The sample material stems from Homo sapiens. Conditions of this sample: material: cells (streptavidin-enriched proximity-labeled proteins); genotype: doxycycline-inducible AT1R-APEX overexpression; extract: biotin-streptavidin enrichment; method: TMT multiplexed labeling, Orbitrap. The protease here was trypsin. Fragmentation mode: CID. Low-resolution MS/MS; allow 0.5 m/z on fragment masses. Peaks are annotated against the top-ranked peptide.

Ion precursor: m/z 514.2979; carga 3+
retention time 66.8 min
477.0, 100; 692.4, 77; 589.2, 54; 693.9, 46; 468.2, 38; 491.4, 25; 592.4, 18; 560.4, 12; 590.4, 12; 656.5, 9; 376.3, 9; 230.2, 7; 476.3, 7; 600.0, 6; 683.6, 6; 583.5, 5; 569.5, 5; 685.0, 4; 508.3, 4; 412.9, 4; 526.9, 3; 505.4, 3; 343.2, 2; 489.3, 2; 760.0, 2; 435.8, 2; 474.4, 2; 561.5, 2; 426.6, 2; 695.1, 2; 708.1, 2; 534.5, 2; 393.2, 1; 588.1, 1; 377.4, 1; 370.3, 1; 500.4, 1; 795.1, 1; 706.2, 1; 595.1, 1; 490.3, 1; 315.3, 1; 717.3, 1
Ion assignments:
477.0	y6 2+
589.2	b3
491.4	b6 2+
560.4	y3
590.4	b3 M+1
376.3	y1
600.0	y8 2+
583.5	b8 2+
508.3	prec-H2O 3+
412.9	y5 2+
526.9	b7 2+
343.2	b1
489.3	y2
561.5	y3 M+1
377.4	y1 M+1
ID: [+229.1629]-LMDQLEALK[+229.1629] and a sodium ion in place of a proton (+21.982 Da), position not fixed by the fragments
Estimated confidence: 90%
Observed mass: 1539.872 Da